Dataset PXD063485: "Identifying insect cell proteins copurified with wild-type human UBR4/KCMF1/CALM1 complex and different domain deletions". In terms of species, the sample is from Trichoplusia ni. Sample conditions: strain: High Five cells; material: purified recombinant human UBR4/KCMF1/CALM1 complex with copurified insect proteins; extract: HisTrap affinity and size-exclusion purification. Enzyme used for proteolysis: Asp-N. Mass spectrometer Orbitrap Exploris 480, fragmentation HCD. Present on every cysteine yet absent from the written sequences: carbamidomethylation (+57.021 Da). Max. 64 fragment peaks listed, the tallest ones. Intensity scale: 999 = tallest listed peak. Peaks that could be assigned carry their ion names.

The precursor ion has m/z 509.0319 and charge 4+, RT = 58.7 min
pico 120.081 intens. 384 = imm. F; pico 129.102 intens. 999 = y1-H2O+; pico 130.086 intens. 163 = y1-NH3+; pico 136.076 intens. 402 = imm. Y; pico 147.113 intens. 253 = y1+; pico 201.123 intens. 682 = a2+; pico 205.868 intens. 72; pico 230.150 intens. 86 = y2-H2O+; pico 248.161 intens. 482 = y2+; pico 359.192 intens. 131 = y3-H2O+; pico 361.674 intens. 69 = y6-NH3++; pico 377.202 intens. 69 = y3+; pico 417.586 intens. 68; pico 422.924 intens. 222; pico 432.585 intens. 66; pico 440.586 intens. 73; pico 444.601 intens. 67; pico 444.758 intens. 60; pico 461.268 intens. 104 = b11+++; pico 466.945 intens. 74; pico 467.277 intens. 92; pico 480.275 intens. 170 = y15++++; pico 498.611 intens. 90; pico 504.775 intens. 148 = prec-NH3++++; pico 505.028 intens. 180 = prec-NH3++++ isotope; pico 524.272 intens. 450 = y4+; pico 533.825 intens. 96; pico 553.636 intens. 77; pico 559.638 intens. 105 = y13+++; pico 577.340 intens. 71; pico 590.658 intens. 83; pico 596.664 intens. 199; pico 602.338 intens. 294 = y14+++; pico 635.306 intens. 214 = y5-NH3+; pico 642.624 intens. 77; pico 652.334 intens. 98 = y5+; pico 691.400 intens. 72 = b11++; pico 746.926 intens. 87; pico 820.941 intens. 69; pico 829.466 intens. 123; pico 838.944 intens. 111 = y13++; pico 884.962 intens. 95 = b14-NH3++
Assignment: DIKKNLKKYYSQFETK, 0.90
Theoretical neutral mass: 2032.0993 Da
Precursor mass error: -0.4 ppm
Share of listed intensity explained: 77%
Precursor neutral mass: 2032.098 Da
Stretches of unproven order: K4-S11